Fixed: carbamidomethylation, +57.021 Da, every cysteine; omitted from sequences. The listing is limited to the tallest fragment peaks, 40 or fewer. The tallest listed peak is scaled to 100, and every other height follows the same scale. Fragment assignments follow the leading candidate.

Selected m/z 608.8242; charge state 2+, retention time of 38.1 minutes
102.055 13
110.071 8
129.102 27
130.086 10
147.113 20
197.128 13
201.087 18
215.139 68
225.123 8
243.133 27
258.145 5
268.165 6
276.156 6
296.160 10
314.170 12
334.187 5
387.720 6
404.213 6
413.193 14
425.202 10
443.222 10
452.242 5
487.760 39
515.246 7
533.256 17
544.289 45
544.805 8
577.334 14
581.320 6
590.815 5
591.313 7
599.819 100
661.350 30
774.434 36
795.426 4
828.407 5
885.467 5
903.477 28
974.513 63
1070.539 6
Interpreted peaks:
- y1, 147.11
- y2, 276.16
- y3, 404.21
- y4, 533.26
- y5, 661.35
- y6, 774.43
- y6^2, 387.72
- y7, 903.48
- y7^2, 452.24
- y8, 974.51
- y8^2, 487.76
- b2, 243.13
- b3, 314.17
- b9, 1070.54
- y1-H2O, 129.10
- y1-NH3, 130.09
- y2-H2O, 258.15
- y4-H2O, 515.25
- y7-H2O, 885.47
- b2-H2O, 225.12
- b3-H2O, 296.16
- b4-H2O, 425.20
- b6-NH3^2, 334.19
- b7-H2O, 795.43
- a1, 102.06
- a2, 215.14
- p-H2O^2, 599.82
- internal AE, 201.09
Call: ELAELKEQEK (0.99)
Mods: none
Chemical formula: C52H89N13O20
Precursor mass error: -0.7 ppm
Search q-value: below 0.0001

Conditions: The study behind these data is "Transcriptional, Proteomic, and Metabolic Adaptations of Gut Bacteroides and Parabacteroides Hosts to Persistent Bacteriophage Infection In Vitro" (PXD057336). Enzyme: trypsin. The mass spectrometer used was Orbitrap Exploris 480, with HCD as the fragmentation method.